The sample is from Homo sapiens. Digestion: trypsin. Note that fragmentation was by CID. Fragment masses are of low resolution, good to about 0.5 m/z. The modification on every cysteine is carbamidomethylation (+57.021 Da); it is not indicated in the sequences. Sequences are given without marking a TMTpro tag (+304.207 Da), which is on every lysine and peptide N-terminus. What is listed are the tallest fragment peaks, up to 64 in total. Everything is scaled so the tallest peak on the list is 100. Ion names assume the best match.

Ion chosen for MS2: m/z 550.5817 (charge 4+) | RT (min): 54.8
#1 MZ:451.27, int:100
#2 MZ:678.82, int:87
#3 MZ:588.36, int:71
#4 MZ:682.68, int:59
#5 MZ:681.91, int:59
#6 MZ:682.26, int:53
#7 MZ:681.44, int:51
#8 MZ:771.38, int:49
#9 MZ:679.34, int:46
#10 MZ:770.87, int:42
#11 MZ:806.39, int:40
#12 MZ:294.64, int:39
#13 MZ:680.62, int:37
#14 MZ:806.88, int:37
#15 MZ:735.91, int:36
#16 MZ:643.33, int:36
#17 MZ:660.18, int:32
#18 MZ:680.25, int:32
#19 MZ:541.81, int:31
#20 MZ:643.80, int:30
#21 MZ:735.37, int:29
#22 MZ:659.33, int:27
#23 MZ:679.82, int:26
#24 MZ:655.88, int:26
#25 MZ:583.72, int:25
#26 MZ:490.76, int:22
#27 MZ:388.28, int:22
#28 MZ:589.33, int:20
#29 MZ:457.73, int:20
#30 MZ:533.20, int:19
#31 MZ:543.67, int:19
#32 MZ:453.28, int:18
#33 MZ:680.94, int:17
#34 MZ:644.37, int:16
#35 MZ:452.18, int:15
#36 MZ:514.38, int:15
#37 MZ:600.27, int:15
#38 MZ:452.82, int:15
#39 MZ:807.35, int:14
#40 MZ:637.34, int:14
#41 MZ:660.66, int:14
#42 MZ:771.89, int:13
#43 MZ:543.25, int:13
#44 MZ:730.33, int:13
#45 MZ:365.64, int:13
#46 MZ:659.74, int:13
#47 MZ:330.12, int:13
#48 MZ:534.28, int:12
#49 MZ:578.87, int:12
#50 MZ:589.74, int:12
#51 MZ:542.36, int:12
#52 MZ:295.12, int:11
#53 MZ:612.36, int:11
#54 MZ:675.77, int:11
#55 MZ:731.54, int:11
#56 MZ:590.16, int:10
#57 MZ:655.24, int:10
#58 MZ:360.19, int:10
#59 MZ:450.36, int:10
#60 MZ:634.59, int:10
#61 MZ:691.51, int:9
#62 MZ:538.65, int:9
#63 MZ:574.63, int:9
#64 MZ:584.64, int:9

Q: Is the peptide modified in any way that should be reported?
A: No, none to report.

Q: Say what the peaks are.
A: 451.27 (y1); 588.36 (y2); 659.33 (y3); 730.33 (y4); 457.73 (y6++); 578.87 (b5++); 643.33 (b6++); 678.82 (b7++); 735.91 (b8++); 771.38 (b9++); 806.39 (b10++); 452.18 (y1 13C); 589.33 (y2 13C)

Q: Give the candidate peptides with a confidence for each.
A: KSNFAEALAAHK
Assignment confidence: 99%
Runners-up: n/a

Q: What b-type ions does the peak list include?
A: b5, b6, b7, b8, b9 and b10.

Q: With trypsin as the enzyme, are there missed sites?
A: 1 altogether: after K1.